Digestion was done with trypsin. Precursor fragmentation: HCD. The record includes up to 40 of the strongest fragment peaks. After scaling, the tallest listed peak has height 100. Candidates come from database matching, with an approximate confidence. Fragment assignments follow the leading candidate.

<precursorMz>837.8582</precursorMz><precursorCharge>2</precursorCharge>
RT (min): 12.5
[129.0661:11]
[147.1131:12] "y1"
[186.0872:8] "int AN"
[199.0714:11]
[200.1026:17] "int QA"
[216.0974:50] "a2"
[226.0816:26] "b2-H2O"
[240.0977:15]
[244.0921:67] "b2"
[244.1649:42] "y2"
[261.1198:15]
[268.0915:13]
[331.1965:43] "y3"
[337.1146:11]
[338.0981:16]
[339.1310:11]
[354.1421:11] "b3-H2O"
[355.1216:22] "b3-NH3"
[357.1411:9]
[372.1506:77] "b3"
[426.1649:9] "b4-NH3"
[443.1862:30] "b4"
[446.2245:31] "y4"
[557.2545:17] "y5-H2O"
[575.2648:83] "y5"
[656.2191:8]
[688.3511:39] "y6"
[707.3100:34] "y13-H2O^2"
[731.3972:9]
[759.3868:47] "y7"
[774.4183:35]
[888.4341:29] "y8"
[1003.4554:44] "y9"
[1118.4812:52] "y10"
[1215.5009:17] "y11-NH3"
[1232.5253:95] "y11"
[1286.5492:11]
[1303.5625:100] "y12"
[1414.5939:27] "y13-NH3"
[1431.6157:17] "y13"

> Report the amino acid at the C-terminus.
It is lysine (K).

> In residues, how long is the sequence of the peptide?
It contains 15 residues.

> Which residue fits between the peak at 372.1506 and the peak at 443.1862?
It works out to 71.0356, which fits alanine (A) (residue mass 71.0371).

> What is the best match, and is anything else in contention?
{"NEQANDDEAIEDSPK": "99%"}

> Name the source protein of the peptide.
PRKC apoptosis WT1 regulator protein (Pawr, A0A2B4RNB5), residues 169 to 183.

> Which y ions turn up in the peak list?
y1, y2, y3, y4, y5, y6, y7, y8, y9, y10, y11, y12 and y13.

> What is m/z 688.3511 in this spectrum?
The signal at m/z 688.3511 corresponds to y6, namely the last 6 residues (IEDSPK), charge 1+.

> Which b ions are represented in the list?
b2, b3 and b4.